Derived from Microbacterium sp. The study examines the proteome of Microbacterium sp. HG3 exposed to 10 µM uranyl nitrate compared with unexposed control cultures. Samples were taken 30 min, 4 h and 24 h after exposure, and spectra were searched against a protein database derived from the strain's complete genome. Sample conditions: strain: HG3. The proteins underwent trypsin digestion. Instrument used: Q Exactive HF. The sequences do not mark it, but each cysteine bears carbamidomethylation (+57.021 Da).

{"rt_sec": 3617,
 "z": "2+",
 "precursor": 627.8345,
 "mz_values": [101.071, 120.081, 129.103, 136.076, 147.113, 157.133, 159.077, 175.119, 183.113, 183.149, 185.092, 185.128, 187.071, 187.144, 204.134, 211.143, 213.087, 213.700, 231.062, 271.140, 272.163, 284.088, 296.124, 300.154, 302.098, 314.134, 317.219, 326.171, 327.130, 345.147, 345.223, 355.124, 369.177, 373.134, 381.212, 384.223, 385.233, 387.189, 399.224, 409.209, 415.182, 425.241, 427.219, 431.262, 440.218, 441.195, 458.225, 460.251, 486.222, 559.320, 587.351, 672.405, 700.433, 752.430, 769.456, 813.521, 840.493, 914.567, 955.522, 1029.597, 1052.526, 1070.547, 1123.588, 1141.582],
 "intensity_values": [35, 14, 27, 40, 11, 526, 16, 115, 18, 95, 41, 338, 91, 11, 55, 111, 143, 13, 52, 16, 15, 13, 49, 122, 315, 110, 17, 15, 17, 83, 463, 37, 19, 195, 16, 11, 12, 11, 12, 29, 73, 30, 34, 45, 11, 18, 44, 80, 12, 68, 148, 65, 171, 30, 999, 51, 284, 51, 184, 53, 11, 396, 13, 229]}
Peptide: IADDAPLVDGLR (90%)
Modifications: none
Elemental formula: C54H91N15O19
Calculated monoisotopic mass: 1253.6616 Da
Share of listed intensity explained: 77%
Bonds covered: 10 of 11
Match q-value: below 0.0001
Matched peaks: 157.13 a2, 159.08 int. AD-CO, 175.12 y1, 183.15 int. PL-CO, 185.13 b2, 187.07 int. AD, 211.14 int. PL, 231.06 int. DD, 272.16 a3, 300.15 b3, 302.10 int. ADD, 345.22 y3, 373.13 int. ADDA, 385.23 y7^2+, 387.19 a4, 415.18 b4, 425.24 int. PLVD, 458.23 a5, 460.25 y4, 486.22 b5, 559.32 y5, 672.41 y6, 752.43 y7-NH3, 769.46 y7, 840.49 y8, 955.52 y9, 1070.55 y10, 1141.58 y11
Another precursor seems to contribute: GAPDTIIGVNIGK (2+, m/z 627.86): 147.11 y1, 204.13 y2, 317.22 y3, 431.26 y4, 587.35 y6, 700.43 y7, 813.52 y8, 914.57 y9, 1029.60 y10